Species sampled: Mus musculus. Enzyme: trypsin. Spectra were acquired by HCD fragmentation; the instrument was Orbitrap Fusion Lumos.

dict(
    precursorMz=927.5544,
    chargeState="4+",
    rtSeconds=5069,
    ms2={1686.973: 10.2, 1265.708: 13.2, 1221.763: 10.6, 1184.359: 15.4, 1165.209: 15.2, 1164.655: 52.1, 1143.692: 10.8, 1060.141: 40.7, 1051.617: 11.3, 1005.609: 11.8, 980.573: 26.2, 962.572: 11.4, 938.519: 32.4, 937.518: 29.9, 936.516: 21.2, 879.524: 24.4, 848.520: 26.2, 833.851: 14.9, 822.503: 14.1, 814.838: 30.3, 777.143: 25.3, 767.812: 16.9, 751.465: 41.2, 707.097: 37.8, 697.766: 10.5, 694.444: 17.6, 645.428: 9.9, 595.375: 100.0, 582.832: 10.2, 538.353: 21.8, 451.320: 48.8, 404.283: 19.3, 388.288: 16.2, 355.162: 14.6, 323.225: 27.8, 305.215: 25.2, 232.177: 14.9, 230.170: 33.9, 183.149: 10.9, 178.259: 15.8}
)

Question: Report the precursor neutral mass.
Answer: 3706.188 Da, from (m/z − 1.00728) × 4.

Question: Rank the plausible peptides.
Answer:
  [TMTpro]-VIQLNREELSSLK[TMTpro]PILTPSTGAGVGSK[TMTpro], probability 99%

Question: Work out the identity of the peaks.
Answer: 305.215 = intact tag | 404.283 = b1+ | 451.320 = y1+ | 538.353 = y2+ | 582.832 = y10++ | 595.375 = y3+ | 645.428 = b3+ | 694.444 = y4+ | 707.097 = b13+++ | 751.465 = y5+ | 777.143 = b15+++ | 814.838 = b16+++ | 822.503 = y6+ | 848.520 = b17+++ | 879.524 = y7+ | 962.572 = b21+++ | 980.573 = y8+ | 1060.141 = b13++ | 1164.655 = y10+ | 1165.209 = b15++ | 1221.763 = b16++ | 1265.708 = y11+ | 1686.973 = b12+